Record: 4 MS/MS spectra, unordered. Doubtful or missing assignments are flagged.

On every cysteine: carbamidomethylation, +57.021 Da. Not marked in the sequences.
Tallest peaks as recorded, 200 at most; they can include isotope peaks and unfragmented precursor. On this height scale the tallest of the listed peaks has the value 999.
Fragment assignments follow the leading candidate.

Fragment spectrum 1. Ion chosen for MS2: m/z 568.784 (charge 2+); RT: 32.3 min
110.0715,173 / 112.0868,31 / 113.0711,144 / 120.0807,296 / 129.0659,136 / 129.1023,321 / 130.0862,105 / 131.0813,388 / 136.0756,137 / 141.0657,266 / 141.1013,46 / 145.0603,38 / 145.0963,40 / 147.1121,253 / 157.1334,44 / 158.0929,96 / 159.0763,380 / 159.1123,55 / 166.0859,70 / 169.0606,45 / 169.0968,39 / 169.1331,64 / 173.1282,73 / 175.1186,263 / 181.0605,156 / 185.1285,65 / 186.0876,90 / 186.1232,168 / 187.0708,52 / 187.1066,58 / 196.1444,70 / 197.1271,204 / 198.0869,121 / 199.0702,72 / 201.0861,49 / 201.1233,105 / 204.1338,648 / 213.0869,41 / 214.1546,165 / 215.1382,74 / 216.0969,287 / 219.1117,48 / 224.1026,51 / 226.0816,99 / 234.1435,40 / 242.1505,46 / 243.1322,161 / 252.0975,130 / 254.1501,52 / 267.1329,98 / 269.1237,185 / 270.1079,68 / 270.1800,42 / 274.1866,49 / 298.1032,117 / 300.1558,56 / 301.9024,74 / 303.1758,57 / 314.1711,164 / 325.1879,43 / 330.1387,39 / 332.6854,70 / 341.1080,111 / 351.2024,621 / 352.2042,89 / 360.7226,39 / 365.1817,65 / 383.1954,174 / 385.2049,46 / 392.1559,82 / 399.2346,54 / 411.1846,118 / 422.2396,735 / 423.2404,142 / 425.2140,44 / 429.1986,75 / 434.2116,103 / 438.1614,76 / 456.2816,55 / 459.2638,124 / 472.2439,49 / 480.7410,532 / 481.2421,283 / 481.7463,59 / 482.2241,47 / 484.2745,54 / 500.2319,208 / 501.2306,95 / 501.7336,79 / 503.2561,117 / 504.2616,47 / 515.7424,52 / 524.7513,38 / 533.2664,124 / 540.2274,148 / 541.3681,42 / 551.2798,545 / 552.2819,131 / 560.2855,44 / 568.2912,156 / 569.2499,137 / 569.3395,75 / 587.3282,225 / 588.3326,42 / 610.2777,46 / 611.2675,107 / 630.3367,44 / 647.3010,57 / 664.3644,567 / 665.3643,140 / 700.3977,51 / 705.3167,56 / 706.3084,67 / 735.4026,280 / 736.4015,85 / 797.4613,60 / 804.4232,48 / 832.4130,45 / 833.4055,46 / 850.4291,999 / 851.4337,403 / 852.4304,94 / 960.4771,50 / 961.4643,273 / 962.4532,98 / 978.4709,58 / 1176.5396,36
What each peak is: 147.1121 is y1 +K | 204.1338 is y2 +G | 351.2024 is y3 +F | 422.2396 is y4 +A | 551.2798 is y5 +E | 664.3644 is y6 +L | 332.6854 is y6²⁺ | 735.4026 is y7 +A | 850.4291 is y8 +N[+0.9840] | 533.2664 is y10²⁺ +SQ | 159.0763 is b2 +AS | 129.1023 is y1-H2O | 130.0862 is y1-NH3 | 186.1232 is y2-H2O | 187.1066 is y2-NH3 | 832.4130 is y8-H2O | 833.4055 is y8-NH3 | 960.4771 is y9-H2O | 961.4643 is y9-NH3 | 480.7410 is y9-H2O²⁺ | 524.7513 is y10-NH3²⁺ | 141.0657 is b2-H2O | 269.1237 is b3-H2O | 270.1079 is b3-NH3 | 131.0813 is a2 | 157.1334 is internal AL-CO | 185.1285 is internal AL | 187.0708 is internal N[+0.9840]A | 198.0869 is internal SQ-H2O | 201.0861 is internal EA | 215.1382 is internal LE-CO | 216.0969 is internal SQ | 219.1117 is internal AF | 243.1322 is internal LE | 300.1558 is internal N[+0.9840]AL | 314.1711 is internal ALE | 385.2049 is internal ALEA | 429.1986 is internal N[+0.9840]ALE | 120.0807 is imm. F | 352.2042 is y3 M+1 | 423.2404 is y4 M+1 | 481.2421 is y9-H2O²⁺ M+1 | 481.7463 is y9-H2O²⁺ M+2 | 552.2819 is y5 M+1 | 665.3643 is y6 M+1 | 736.4015 is y7 M+1 | 851.4337 is y8 M+1 | 852.4304 is y8 M+2
Top hit: ASQN[+0.9840]ALEAFGK
Confidence in the match: high, 99%
Other candidates: none found
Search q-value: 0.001

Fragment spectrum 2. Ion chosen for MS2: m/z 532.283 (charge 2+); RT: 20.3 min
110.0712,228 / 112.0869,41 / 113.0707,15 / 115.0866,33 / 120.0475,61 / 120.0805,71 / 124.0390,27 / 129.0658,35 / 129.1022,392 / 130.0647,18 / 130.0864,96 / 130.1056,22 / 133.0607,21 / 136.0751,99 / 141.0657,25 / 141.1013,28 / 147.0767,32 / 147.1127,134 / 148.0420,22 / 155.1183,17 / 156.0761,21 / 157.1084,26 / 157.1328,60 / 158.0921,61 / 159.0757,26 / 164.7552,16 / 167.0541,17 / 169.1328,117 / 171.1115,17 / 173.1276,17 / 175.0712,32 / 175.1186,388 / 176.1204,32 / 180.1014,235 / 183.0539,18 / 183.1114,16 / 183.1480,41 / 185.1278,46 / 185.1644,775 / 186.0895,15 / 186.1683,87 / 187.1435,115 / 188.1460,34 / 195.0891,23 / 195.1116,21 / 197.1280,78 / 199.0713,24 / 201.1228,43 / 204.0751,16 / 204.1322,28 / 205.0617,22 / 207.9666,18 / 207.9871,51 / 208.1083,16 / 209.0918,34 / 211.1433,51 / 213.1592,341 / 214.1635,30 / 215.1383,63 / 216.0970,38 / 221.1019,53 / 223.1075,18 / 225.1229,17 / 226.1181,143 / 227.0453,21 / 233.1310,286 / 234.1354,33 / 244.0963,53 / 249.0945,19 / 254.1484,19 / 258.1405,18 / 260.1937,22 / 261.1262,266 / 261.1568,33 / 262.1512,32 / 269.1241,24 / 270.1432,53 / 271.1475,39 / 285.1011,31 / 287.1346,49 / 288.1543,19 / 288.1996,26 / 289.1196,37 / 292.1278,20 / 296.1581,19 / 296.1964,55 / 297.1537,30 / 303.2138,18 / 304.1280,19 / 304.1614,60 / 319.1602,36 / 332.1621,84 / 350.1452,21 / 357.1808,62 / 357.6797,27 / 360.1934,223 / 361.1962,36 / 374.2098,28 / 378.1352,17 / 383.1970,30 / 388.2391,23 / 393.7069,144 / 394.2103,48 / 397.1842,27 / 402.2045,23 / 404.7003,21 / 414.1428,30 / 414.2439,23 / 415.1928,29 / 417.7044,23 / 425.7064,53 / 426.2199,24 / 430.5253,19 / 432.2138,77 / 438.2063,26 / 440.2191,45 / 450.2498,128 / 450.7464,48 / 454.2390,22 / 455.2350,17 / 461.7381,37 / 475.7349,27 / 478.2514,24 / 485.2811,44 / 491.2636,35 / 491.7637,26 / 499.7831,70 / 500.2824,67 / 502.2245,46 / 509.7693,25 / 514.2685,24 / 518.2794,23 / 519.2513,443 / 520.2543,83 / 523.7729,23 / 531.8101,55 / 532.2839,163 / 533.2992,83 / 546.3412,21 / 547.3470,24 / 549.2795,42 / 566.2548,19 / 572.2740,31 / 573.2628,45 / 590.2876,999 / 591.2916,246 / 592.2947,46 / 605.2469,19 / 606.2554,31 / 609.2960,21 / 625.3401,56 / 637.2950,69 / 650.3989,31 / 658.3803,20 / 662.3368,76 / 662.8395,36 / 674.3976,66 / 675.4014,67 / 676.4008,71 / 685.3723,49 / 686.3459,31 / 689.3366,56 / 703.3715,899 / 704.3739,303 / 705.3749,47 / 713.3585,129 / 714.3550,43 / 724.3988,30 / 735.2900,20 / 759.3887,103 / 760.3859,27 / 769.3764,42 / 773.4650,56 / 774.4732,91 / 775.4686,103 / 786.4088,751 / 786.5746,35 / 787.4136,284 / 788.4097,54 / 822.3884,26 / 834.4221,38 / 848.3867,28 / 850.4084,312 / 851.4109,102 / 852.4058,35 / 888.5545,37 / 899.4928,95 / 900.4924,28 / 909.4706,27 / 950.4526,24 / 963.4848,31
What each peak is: 175.1186 is y1 +R | 304.1614 is y2 +E | 519.2513 is y4 +SQ | 590.2876 is y5 +A | 703.3715 is y6 +I | 850.4084 is y7 +M[+15.9949] | 425.7064 is y7²⁺ | 963.4848 is y8 +L | 213.1592 is b2 +VL | 360.1934 is b3 +M[+15.9949] | 157.1084 is y1-H2O | 158.0921 is y1-NH3 | 287.1346 is y2-NH3 | 415.1928 is y3-NH3 | 502.2245 is y4-NH3 | 572.2740 is y5-H2O | 573.2628 is y5-NH3 | 686.3459 is y6-NH3 | 786.4088 is y7-CH4SO | 393.7069 is y7-CH4SO²⁺ | 899.4928 is y8-CH4SO | 296.1964 is b3-CH4SO | 185.1644 is a2 | 499.7831 is p-CH4SO²⁺ | 141.0657 is internal AS-H2O | 157.1328 is internal IA-CO | 159.0757 is internal AS | 185.1278 is internal IA | 216.0970 is internal SQ | 233.1310 is internal LM[+15.9949]-CO | 261.1262 is internal LM[+15.9949] | 332.1621 is internal M[+15.9949]IA | 374.2098 is internal LM[+15.9949]I | 112.0869 is imm. R-NH3 | 176.1204 is y1 M+1 | 186.1683 is a2 M+1 | 214.1635 is b2 M+1 | 234.1354 is internal LM[+15.9949]-CO M+1 | 361.1962 is b3 M+1 | 394.2103 is y7-CH4SO²⁺ M+1 | 500.2824 is p-CH4SO²⁺ M+1 | 520.2543 is y4 M+1 | 591.2916 is y5 M+1 | 592.2947 is y5 M+2 | 704.3739 is y6 M+1 | 705.3749 is y6 M+2 | 787.4136 is y7-CH4SO M+1 | 851.4109 is y7 M+1 | 900.4924 is y8-CH4SO M+1
Top hit: VLM[+15.9949]IASQER at M+1
Confidence in the match: fairly high, 90%
Other candidates: none found
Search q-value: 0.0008

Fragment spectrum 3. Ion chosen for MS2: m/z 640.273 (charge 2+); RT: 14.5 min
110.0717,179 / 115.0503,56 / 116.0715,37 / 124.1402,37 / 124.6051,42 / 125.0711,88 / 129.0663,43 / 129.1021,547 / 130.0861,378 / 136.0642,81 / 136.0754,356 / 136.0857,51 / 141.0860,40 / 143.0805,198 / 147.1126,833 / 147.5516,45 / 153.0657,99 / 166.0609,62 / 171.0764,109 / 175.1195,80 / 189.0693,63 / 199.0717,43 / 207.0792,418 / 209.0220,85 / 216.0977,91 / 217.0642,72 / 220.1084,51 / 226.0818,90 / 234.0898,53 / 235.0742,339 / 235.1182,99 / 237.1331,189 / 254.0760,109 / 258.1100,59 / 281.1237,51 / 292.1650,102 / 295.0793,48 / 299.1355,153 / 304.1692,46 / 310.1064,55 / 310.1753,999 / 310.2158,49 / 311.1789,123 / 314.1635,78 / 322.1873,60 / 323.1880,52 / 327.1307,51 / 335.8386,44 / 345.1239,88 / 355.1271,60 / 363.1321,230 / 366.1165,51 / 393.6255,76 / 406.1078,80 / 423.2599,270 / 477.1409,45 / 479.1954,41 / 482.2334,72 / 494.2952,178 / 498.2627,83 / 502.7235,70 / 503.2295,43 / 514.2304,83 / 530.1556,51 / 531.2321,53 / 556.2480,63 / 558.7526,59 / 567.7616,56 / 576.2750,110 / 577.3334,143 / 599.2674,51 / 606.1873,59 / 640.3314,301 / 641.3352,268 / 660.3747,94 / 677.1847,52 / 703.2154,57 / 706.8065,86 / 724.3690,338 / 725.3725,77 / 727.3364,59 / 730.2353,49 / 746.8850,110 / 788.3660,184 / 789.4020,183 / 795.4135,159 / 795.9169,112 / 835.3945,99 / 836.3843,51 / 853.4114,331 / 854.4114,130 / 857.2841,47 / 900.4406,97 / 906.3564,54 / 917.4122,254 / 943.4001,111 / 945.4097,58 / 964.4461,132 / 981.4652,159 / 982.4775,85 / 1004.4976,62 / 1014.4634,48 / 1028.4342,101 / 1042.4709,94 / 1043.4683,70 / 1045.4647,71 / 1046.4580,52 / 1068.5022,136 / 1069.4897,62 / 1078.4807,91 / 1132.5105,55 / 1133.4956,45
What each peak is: 147.1126 is y1 +K | 310.1753 is y2 +Y | 423.2599 is y3 +L | 494.2952 is y4 +A | 788.3660 is y6 +MM[+31.9898] | 917.4122 is y7 +E | 1045.4647 is y8 +Q | 1132.5105 is y9 +S | 235.0742 is b2 +M[+15.9949]S | 363.1321 is b3 +Q | 857.2841 is b7 | 129.1021 is y1-H2O | 130.0861 is y1-NH3 | 292.1650 is y2-H2O | 1028.4342 is y8-NH3 | 514.2304 is y8-H2O²⁺ | 171.0764 is b2-CH4SO | 217.0642 is b2-H2O | 299.1355 is b3-CH4SO | 345.1239 is b3-H2O | 606.1873 is b5-NH3 | 207.0792 is a2 | 216.0977 is internal SQ | 258.1100 is internal QE | 295.0793 is internal MM[+31.9898] | 366.1165 is internal MM[+31.9898]A | 479.1954 is internal MM[+31.9898]AL | 136.0754 is imm. Y | 311.1789 is y2 M+1
Top hit: M[+15.9949]SQEMM[+31.9898]ALYK
Confidence in the match: low, 60%
Other candidates: M[+15.9949]SQEM[+31.9898]MALYK - very low, 30%
Too few site-determining ions to place the modification firmly.

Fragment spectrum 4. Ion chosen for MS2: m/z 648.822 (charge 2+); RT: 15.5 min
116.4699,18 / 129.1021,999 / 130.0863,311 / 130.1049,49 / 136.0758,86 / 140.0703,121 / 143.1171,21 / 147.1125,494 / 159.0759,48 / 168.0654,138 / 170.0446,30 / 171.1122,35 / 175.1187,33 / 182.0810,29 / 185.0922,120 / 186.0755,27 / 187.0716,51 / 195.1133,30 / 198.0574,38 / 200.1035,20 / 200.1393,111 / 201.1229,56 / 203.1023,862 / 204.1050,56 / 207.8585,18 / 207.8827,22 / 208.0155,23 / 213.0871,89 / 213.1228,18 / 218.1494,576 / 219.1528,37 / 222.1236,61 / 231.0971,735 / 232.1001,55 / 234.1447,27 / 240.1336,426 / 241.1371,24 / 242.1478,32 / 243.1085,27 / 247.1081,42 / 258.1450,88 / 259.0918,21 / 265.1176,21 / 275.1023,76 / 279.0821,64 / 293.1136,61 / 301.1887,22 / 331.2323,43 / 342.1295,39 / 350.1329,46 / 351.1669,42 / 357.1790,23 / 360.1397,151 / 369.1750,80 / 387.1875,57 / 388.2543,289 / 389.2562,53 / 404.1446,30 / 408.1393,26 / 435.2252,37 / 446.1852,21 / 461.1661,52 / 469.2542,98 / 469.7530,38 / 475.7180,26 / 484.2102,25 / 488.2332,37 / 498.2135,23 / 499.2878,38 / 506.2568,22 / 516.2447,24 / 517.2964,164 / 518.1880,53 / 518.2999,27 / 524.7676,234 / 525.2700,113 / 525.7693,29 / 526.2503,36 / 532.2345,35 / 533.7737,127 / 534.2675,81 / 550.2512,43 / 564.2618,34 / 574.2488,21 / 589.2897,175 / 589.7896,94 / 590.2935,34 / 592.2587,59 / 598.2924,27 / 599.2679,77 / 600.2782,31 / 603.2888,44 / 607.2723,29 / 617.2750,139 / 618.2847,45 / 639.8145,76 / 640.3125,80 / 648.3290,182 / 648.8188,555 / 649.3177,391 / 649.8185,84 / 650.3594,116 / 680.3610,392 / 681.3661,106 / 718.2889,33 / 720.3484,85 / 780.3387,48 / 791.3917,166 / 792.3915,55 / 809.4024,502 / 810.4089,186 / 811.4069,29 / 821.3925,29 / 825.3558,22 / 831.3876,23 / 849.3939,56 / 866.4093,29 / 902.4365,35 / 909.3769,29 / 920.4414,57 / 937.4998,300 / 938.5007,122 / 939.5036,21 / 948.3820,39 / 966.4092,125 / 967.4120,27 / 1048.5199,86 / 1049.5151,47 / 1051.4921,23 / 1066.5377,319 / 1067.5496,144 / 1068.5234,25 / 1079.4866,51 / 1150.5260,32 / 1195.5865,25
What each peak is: 147.1125 is y1 +K | 218.1494 is y2 +A | 331.2323 is y3 +L | 388.2543 is y4 +G | 517.2964 is y5 +E | 680.3610 is y6 +Y | 809.4024 is y7 +E | 937.4998 is y8 +K | 469.2542 is y8²⁺ | 1066.5377 is y9 +E | 533.7737 is y9²⁺ | 1195.5865 is y10 +E | 598.2924 is y10²⁺ | 231.0971 is b2 +TE | 360.1397 is b3 +E | 488.2332 is b4 +K | 617.2750 is b5 +E | 780.3387 is b6 +Y | 909.3769 is b7 +E | 966.4092 is b8 +G | 1079.4866 is b9 +L | 1150.5260 is b10 +A | 129.1021 is y1-H2O | 130.0863 is y1-NH3 | 200.1393 is y2-H2O | 201.1229 is y2-NH3 | 499.2878 is y5-H2O | 791.3917 is y7-H2O | 1048.5199 is y9-H2O | 524.7676 is y9-H2O²⁺ | 589.2897 is y10-H2O²⁺ | 213.0871 is b2-H2O | 342.1295 is b3-H2O | 599.2679 is b5-H2O | 446.1852 is b7-H2O²⁺ | 203.1023 is a2 | 1051.4921 is a9 | 639.8145 is p-H2O²⁺ | 648.8188 is p²⁺ | 143.1171 is internal GL-CO | 159.0759 is internal EG-CO | 171.1122 is internal GL | 187.0716 is internal EG | 240.1336 is internal EK-H2O | 242.1478 is internal GLA | 258.1450 is internal EK | 259.0918 is internal EE | 265.1176 is internal EY-CO | 275.1023 is internal EY-H2O | 293.1136 is internal EY | 350.1329 is internal YEG | 369.1750 is internal EEK-H2O | 387.1875 is internal EEK | 550.2512 is internal EKEY | 136.0758 is imm. Y | 130.1049 is y1-H2O M+1 | 204.1050 is a2 M+1 | 219.1528 is y2 M+1 | 232.1001 is b2 M+1 | 241.1371 is internal EK-H2O M+1 | 389.2562 is y4 M+1 | 469.7530 is y8²⁺ M+1 | 518.2999 is y5 M+1 | 525.2700 is y9-H2O²⁺ M+1 | 525.7693 is y9-H2O²⁺ M+2 | 589.7896 is y10-H2O²⁺ M+1 | 590.2935 is y10-H2O²⁺ M+2 | 640.3125 is p-H2O²⁺ M+1 | 649.3177 is p²⁺ M+1 | 649.8185 is p²⁺ M+2 | 681.3661 is y6 M+1 | 792.3915 is y7-H2O M+1 | 810.4089 is y7 M+1 | 811.4069 is y7 M+2 | 938.5007 is y8 M+1 | 939.5036 is y8 M+2 | 967.4120 is b8 M+1 | 1049.5151 is y9-H2O M+1 | 1067.5496 is y9 M+1
Top hit: TEEKEYEGLAK
Confidence in the match: high, 99%
Other candidates: none found
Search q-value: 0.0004

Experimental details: Protein digestion was performed with trypsin. Instrument = Q Exactive; fragmentation = HCD.